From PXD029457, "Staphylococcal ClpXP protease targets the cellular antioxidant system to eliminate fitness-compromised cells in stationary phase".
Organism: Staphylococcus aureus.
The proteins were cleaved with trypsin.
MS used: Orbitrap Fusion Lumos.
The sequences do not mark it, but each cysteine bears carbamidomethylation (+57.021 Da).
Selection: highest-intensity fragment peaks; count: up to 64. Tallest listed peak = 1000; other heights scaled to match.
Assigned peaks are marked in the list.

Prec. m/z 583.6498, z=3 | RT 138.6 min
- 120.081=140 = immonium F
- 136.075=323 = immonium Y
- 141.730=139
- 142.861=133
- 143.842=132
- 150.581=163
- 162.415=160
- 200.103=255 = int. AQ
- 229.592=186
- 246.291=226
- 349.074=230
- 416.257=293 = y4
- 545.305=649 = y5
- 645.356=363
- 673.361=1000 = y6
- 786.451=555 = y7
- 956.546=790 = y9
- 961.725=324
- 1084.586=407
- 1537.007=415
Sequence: (ac)-ALYGFAQGLIQEAGIR (high)
Formula: C80H125N21O23; Calculated monoisotopic mass: 1747.9257 Da; Precursor error: +1.1 ppm; Share of listed intensity explained: 58%; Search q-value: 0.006; Observed mass: 1747.928 Da; Order not fixed by the main ion series: A1-Q7, G8-L9, A13-R16